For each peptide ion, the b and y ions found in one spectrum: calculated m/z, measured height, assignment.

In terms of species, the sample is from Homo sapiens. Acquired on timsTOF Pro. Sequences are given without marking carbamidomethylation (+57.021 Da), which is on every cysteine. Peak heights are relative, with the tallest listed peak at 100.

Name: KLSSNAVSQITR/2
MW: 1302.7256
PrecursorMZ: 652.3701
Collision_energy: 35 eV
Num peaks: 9
329.218 76 b3
389.251 92 y3
601.330 68 b6
604.341 100 y5
703.410 95 y6
774.447 55 y7
888.490 78 y8
1062.554 82 y10
1175.638 68 y11

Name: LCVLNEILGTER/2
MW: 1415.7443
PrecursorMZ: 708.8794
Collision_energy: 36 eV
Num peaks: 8
274.122 80 b2
462.231 100 y4
575.315 73 y5
688.399 76 y6
817.441 58 y7
931.484 50 y8
1044.568 28 y9
1143.637 69 y10

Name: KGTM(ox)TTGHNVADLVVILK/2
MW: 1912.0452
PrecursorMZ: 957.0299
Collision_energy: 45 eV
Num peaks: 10
434.207 100 b4
472.349 66 y4
571.418 69 y5
684.502 62 y6
693.324 76 b7
870.566 50 y8
969.634 67 y9
1043.494 39 b10
1114.531 46 b11
1441.710 46 b14

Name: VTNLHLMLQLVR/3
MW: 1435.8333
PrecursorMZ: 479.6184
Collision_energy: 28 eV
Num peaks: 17
274.187 45 y2
387.271 30 y3
436.773 63 y7^2
505.302 55 y8^2
515.330 53 y4
565.309 79 b5
582.334 63 b10^2
618.866 52 y10^2
628.414 47 y5
669.390 87 y11^2
678.393 44 b6
759.455 58 y6
809.434 27 b7
872.539 100 y7
1009.598 61 y8
1122.682 42 y9
1236.724 34 y10

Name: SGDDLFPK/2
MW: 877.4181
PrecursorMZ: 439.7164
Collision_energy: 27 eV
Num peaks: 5
244.166 100 y2
391.234 57 y3
619.345 35 y5
734.372 69 y6
791.393 60 y7

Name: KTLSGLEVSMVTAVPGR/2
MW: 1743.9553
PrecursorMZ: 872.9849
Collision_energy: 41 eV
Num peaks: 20
329.193 76 y3
428.262 43 y4
499.299 49 y5
600.346 58 y6
600.372 71 b6
699.415 42 y7
729.414 30 b7
828.483 48 b8
830.455 34 y8
915.515 36 b9
917.487 61 y9
1016.556 100 y10
1046.555 6 b10
1145.598 34 y11
1145.623 31 b11
1246.671 40 b12
1258.682 20 y12
1315.704 50 y13
1402.736 18 y14
1416.777 28 b14

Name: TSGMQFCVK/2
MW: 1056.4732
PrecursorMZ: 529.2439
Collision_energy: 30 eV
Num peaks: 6
406.212 58 y3
553.280 49 y4
681.339 64 y5
812.379 45 y6
869.401 89 y7
956.433 100 y8

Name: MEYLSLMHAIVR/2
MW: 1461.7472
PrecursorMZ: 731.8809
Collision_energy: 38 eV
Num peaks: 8
261.090 69 b2
424.154 49 b3
595.367 39 y5
624.270 58 b5
726.408 70 y6
839.492 22 y7
926.524 100 y8
1039.608 29 y9

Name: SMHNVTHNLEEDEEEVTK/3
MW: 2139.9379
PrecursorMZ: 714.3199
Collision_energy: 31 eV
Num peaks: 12
404.182 83 b7^2
461.203 84 b8^2
476.271 49 y4
569.250 70 b5
646.788 100 b11^2
704.302 81 b12^2
734.357 73 y6
833.344 99 b14^2
849.384 84 y7
893.411 95 y15^2
978.426 58 y8
1107.469 48 y9

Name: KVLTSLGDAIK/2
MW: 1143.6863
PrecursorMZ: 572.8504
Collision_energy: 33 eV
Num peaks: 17
228.171 44 b2
331.234 41 y3
341.255 4 b3
442.302 39 b4
446.261 36 y4
503.282 27 y5
529.334 52 b5
616.366 25 y6
642.419 28 b6
699.440 46 b7
703.398 100 y7
804.446 59 y8
814.467 52 b8
885.504 67 b9
917.530 92 y9
998.588 27 b10
1016.599 33 y10